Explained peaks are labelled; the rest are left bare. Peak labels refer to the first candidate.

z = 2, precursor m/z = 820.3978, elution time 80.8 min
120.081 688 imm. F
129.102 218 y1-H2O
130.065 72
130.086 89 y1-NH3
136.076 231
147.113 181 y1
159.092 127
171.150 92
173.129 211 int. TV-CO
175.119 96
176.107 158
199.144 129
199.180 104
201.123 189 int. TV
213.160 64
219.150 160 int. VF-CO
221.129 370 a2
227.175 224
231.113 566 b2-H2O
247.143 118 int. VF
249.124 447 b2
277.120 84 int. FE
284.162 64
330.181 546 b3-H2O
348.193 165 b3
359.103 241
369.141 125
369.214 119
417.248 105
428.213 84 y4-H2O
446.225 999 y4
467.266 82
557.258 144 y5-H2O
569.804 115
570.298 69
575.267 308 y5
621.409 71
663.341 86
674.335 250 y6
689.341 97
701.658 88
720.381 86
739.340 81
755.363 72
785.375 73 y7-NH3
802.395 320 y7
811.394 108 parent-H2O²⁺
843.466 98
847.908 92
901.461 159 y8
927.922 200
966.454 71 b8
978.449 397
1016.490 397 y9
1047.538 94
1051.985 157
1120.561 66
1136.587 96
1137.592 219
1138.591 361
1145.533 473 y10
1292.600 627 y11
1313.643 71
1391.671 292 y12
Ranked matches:
* FTVFEDVQVEPSDK, probability 99%
Precursor mass error: +2.0 ppm
Bonds covered: 10 of 13
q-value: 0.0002
Residues the ladder does not order: F1-T2, P11-D13

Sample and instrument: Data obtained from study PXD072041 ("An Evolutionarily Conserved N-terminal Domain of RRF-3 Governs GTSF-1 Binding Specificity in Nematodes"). The study's record names Caenorhabditis briggsae and Pristionchus pacificus. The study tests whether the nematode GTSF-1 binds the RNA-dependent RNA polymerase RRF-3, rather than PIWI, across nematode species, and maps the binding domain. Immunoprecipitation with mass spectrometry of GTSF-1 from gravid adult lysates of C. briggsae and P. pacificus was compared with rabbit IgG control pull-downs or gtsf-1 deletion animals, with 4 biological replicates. Sample details: material: whole animals (gravid adults); genotype: wild type; treatment: IgG control (rabbit IgG); time: adult; extract: immunoprecipitation. Cleaved with trypsin. Instrument: Q Exactive Plus, HCD.